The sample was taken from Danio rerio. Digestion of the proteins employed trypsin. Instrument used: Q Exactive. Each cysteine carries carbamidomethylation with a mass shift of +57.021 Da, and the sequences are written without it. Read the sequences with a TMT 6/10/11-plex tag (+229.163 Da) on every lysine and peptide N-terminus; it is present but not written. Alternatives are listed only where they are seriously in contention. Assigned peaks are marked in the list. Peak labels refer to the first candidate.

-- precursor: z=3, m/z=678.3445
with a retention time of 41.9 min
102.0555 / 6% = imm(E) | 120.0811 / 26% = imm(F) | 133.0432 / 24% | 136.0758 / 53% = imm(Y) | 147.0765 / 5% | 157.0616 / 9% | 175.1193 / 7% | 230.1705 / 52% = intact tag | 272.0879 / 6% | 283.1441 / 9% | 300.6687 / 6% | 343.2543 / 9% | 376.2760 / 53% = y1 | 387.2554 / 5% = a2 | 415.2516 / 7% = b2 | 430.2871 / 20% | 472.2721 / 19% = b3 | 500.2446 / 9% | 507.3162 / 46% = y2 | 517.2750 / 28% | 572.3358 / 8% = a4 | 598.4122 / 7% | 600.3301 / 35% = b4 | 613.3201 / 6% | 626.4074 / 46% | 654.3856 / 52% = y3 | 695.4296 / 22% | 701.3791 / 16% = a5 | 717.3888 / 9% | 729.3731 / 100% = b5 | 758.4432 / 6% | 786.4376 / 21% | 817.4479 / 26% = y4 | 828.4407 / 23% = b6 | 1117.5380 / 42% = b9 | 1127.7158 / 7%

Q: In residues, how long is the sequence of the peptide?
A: 14 residues in total.

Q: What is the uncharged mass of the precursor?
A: 2032.012 Da, i.e. (m/z − 1.00728) × 3.

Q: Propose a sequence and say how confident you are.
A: GQGQEVSSDVYFMK
P(correct): 0.90
Not ruled out: none close
Another precursor seems to contribute: ISPVCLAASSTSIPSGTR (3+), giving y1 175.1193, b2 430.2871, y5 517.2750, b4 626.4074, y7 717.3888, b5 786.4376